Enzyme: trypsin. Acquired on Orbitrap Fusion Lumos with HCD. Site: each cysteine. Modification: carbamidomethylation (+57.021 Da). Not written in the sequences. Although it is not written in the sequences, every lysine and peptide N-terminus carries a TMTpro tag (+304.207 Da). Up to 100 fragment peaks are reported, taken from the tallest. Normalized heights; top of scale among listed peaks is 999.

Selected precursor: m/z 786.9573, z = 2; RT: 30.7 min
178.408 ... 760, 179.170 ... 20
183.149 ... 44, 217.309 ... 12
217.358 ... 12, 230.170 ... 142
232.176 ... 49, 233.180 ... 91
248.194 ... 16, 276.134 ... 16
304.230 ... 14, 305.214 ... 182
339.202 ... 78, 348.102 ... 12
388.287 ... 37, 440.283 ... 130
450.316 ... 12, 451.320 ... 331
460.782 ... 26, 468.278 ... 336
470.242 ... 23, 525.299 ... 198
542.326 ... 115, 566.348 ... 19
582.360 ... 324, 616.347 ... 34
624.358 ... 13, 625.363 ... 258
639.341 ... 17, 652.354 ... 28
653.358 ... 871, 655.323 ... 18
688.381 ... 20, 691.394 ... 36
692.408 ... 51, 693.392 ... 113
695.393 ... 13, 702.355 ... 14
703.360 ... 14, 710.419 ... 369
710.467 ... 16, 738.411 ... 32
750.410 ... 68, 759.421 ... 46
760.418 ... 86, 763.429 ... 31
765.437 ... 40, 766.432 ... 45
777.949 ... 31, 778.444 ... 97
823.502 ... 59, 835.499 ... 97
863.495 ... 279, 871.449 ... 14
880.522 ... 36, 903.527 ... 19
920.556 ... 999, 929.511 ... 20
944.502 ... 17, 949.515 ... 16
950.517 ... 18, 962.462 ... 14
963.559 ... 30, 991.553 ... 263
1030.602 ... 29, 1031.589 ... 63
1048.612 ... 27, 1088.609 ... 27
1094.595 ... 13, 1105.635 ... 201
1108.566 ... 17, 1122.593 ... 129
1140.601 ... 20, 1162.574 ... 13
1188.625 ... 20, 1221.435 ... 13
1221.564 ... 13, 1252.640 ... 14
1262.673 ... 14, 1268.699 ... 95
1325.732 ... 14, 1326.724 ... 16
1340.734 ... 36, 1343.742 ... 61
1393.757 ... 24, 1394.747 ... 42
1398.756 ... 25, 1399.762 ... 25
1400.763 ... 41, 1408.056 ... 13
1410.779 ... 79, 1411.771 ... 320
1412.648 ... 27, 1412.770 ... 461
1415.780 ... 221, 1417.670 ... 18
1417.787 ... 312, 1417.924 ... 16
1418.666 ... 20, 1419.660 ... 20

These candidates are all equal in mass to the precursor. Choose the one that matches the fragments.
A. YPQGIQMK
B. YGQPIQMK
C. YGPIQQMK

B, that is, YGQPIQMK. Match counts for b and y ions: 12 for A, 15 for B and 10 for C.

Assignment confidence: 0.99
Peak identities: y(5) (920.556); b(3) (653.358); y(3) (710.419); b(1) (468.278); y(1) (451.320); y(2) (582.360); b(5) (863.495); b(6) (991.553); a(3) (625.363); y(7) (1105.635); b(2) (525.299); tag ion (305.214); a(1) (440.283); b(7) (1122.593); y(3)-NH3 (693.392); a(5) (835.499); p-NH3^2 (778.444); internal-QPI (339.202); b(4) (750.410); y(6)-NH3 (1031.589); y(4) (823.502); y(3)-H2O (692.408); p-H2O^2 (777.949); a(6) (963.559); y(6) (1048.612); y(7)-NH3 (1088.609); y(5)^2 (460.782); internal-PIQM (470.242); y(5)-NH3 (903.527); a(7) (1094.595)
Another precursor seems to contribute: YNGVFQECCQAEDK/3 at m/z 786.05, with y(2) (566.348); b(3) (639.341); y(3) (695.393); b(4) (738.411); y(4) (766.432)